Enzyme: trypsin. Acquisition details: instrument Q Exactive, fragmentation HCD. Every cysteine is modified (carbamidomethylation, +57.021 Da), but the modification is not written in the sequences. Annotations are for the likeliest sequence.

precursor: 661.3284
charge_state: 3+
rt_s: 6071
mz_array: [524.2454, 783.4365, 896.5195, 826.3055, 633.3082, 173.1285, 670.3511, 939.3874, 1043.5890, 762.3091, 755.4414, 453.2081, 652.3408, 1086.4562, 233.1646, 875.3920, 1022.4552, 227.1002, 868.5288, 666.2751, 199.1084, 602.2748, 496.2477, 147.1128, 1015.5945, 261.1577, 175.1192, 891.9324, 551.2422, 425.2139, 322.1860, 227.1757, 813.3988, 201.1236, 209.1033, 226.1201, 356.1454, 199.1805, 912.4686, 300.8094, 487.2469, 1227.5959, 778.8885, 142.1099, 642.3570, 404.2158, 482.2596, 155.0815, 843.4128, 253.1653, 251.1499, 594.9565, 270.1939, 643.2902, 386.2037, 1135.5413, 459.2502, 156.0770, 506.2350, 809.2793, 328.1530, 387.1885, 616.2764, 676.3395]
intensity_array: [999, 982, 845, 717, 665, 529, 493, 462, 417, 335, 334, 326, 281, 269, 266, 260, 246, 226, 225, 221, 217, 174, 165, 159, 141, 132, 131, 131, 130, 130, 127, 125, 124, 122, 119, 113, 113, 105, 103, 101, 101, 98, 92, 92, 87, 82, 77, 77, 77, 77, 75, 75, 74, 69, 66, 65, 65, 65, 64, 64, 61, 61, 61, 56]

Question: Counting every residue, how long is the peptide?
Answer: Residue count: 16.

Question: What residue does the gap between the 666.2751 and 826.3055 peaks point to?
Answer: That is a gap of 160.0304, so it matches cysteine (C) with carbamidomethylation (residue mass 160.0306).

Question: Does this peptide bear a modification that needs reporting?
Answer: Yes, oxidation on M13.

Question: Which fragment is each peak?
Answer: 147.1128 is y1 +K, 404.2158 is y3 +QE, 666.2751 is y5 +DM[+15.9949], 826.3055 is y6 +C, 939.3874 is y7 +L, 1086.4562 is y8 +F, 270.1939 is b2 +IR, 670.3511 is b6, 783.4365 is b7 +I, 896.5195 is b8 +L, 1043.5890 is b9 +F, 386.2037 is y3-H2O, 387.1885 is y3-NH3, 487.2469 is y4-CH4SO, 602.2748 is y5-CH4SO, 762.3091 is y6-CH4SO, 809.2793 is y6-NH3, 875.3920 is y7-CH4SO, 1022.4552 is y8-CH4SO, 1135.5413 is y9-CH4SO, 253.1653 is b2-NH3, 175.1192 is b3-H2O 2+, 652.3408 is b6-H2O, 642.3570 is a6, 755.4414 is a7, 868.5288 is a8, 1015.5945 is a9, 173.1285 is int SI-CO, 199.1084 is int PE-CO, 199.1805 is int IL-CO, 201.1236 is int SI, 227.1002 is int PE, 227.1757 is int IL, 233.1646 is int LF-CO, 261.1577 is int LF

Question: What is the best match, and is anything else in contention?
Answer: IRPESSILFLCDM[+15.9949]QEK - 0.99

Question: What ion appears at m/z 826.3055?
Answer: m/z 826.3055 = y6; the last 6 residues (CDMQEK), charge 1+.

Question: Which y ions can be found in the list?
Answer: y1, y3, y5, y6, y7 and y8.

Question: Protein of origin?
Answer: Isochorismatase domain containing 2A (Isoc2a, A0A8I6GL72), residues 11 to 26.